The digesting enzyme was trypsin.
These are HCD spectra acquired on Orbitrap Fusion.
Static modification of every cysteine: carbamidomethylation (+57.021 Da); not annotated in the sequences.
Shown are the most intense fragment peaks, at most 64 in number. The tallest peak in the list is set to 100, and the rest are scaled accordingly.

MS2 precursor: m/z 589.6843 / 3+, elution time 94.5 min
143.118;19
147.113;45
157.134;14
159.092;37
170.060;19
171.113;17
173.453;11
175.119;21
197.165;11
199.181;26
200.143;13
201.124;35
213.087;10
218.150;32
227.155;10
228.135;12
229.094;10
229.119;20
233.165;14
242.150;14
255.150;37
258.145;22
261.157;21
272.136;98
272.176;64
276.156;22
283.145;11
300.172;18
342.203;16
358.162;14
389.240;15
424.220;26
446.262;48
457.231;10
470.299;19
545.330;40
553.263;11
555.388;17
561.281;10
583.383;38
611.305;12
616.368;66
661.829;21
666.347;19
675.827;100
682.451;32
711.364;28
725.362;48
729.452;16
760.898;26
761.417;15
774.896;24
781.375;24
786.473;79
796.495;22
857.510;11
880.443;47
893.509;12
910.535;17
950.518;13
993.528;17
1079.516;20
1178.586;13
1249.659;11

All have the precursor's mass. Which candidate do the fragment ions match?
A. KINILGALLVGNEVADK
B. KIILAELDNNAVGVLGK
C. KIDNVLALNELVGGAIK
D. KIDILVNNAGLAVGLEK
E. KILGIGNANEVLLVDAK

Candidate D, KIDILVNNAGLAVGLEK.

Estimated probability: 99%
Fragment matches: 147.113 = y1 | 228.135 = internal AVG | 242.150 = internal AGL | 258.145 = y2-18 | 276.156 = y2 | 300.172 = y6-17^2 | 342.203 = internal IDI | 389.240 = y3 | 446.262 = y4 | 470.299 = b4 | 545.330 = y5 | 555.388 = a5 | 583.383 = b5 | 616.368 = y6 | 682.451 = b6 | 729.452 = y7 | 786.473 = y8 | 796.495 = b7 | 857.510 = y9 | 893.509 = b8-17 | 910.535 = b8
Likely co-fragmented peptide: WLVDLEYNK/2 at m/z 590.31, with 261.157 = y2 | 424.220 = y3 | 553.263 = y4 | 666.347 = y5 | 781.375 = y6 | 880.443 = y7 | 993.528 = y8